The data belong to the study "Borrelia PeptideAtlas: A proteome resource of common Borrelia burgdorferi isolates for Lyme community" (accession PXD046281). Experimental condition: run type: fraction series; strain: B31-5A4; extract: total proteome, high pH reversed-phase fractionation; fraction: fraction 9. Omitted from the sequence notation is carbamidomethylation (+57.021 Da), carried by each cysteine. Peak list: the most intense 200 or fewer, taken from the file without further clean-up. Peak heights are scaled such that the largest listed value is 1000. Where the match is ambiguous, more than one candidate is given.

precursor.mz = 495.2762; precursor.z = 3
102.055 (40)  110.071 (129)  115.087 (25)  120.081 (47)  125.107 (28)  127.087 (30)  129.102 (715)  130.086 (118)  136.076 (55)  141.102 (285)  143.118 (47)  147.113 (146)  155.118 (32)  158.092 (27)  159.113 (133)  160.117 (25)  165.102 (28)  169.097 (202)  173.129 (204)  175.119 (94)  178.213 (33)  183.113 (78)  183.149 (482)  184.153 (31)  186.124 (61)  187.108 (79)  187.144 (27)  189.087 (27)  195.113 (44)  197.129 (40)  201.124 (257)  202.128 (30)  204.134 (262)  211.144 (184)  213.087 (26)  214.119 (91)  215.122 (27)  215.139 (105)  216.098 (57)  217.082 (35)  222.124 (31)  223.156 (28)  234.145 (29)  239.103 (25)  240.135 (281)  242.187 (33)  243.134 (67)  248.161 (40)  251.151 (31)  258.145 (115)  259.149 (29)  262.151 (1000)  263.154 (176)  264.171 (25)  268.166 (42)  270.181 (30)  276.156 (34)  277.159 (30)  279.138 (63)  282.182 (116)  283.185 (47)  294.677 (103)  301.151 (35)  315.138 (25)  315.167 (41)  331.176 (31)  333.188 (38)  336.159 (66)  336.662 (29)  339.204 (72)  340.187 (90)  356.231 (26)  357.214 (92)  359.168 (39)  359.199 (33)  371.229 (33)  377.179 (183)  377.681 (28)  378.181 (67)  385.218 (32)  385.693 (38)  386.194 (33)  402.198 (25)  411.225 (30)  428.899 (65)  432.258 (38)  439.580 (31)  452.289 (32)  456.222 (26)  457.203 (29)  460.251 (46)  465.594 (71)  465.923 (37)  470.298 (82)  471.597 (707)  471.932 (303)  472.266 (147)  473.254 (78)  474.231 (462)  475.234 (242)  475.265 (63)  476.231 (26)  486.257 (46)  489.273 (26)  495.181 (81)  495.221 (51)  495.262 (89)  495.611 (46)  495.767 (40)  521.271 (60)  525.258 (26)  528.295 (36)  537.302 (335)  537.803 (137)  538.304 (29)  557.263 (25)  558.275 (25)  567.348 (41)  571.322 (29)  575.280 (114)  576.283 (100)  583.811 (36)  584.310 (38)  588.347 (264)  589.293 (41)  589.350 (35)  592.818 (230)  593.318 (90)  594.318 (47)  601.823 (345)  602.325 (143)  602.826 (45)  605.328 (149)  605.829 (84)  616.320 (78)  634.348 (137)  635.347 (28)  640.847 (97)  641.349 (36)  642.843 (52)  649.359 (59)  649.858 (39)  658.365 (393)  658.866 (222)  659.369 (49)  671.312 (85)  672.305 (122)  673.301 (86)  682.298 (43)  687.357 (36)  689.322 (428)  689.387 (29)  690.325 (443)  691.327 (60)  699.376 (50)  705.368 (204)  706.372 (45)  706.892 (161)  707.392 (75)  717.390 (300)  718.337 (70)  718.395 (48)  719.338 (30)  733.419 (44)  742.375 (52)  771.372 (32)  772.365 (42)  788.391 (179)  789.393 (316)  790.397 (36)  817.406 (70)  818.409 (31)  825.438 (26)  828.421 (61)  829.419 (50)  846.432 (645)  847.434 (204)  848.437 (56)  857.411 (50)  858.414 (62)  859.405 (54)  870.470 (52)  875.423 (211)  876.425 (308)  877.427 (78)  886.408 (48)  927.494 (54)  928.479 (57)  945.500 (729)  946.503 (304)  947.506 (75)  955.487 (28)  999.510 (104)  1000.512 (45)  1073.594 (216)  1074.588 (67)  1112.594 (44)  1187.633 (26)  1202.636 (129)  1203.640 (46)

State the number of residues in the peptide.
Length: 13 residues.

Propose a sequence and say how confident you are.
APIEKVEEIRN(+0.98)GK (confidence 0.99)

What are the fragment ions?
945.500: y8
129.102: y1-18
471.597: y12^3+
846.432: y7
658.365: y11^2+
601.823: y10^2+
537.302: y9^2+
946.503: y8 isotope
471.932: y12^3+ isotope
717.390: y6
141.102: a2
588.347: y5
204.134: y2
592.818: y10-18^2+
658.866: y11^2+ isotope
1073.594: y9
847.434: y7 isotope
169.097: b2
706.892: y12^2+
472.266: y12^3+ 2nd isotope
147.113: y1
602.325: y10^2+ isotope
537.803: y9^2+ isotope
1202.636: y10
130.086: y1-17
282.182: b3
294.677: y5^2+
640.847: b11^2+
357.214: EKV internal
340.187: PIE internal
593.318: y10-18^2+ isotope
470.298: IEKV internal
187.108: y2-17
473.254: y8^2+
707.392: y12^2+ isotope
947.506: y8 2nd isotope
339.204: EKV-18 internal
1074.588: y9 isotope
475.265: y4
186.124: y2-18
828.421: y7-18
649.359: y11-18^2+
928.479: y8-17
848.437: y7 2nd isotope
927.494: y8-18
829.419: y7-18 isotope
699.376: y6-18
659.369: y11^2+ 2nd isotope
718.395: y6 isotope
283.185: b3 isotope
1203.640: y10 isotope
486.257: EKVE internal
602.826: y10^2+ 2nd isotope
567.348: PIEKV internal
102.055: imm(E)
649.858: y11-18^2+ isotope
528.295: y9-18^2+
641.349: b11^2+ isotope
589.350: y5 isotope
301.151: y3-18
359.199: y6^2+
371.229: IEK internal
385.218: IRN(+0.98) internal
411.225: b4
538.304: y9^2+ 2nd isotope
571.322: y5-17
489.273: precursor-18^3+
264.171: b3-18